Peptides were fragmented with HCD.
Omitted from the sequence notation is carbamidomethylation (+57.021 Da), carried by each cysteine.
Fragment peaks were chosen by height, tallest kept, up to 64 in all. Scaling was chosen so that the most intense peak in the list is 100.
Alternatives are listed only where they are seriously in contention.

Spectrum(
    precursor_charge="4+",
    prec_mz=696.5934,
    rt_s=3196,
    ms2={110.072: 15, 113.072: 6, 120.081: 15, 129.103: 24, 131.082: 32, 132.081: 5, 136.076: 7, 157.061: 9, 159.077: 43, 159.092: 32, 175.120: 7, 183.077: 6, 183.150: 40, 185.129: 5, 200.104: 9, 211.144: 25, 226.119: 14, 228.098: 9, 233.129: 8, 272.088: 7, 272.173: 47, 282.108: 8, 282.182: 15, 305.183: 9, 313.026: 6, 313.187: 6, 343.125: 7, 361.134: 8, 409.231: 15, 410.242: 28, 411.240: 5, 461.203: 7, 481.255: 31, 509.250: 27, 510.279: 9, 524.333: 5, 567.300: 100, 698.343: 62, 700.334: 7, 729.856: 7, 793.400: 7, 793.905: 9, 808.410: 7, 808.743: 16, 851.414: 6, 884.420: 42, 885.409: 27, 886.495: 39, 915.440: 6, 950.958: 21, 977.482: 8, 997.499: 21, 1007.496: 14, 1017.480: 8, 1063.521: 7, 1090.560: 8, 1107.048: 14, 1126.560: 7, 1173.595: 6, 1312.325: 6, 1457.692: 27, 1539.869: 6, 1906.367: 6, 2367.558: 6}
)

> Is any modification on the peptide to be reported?
No.

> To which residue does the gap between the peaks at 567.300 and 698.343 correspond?
The gap comes to 131.043. The residue that fits is methionine (M), residue mass 131.040.

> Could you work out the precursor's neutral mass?
Mass (neutral) 2782.344 Da, computed as (m/z − 1.00728) × 4.

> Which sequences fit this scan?
ASSDPLAQIAEDKPYAELWMGTHPR
Probability: 0.99

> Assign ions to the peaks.
110.072: imm H
131.082: a_2
136.076: imm Y
159.077: b_2
159.092: imm W
175.120: y_1
183.150: internal-PL-CO
185.129: internal-LA
200.104: internal-AQ
211.144: internal-PL
228.098: b_3-H2O
272.173: y_2
282.182: internal-PLA
313.187: internal-LAQ
343.125: b_4-H2O
361.134: b_4
409.231: y_3
410.242: internal-PLAQ
461.203: internal-PYAE
510.279: y_4
567.300: y_5
698.343: y_6
793.400: y_13^2
793.905: y_13^2 M+1
808.410: y_21^3
808.743: y_21^3 M+1
884.420: y_7
885.409: b_17-NH3^2
915.440: y_15^2
950.958: y_16^2
997.499: y_8
1007.496: y_17^2
1107.048: y_19^2
1126.560: y_9
1457.692: y_12

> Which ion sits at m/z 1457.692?
m/z 1457.692 represents y_12, namely the last 12 residues (PYAELWMGTHPR), charge 1+.

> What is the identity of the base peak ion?
m/z 567.300 = y_5; the last 5 residues (GTHPR), charge 1+.

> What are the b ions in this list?
b2 and b4.

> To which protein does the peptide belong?
Mannose-6-phosphate isomerase (MPI, P34949), residues 32 to 56.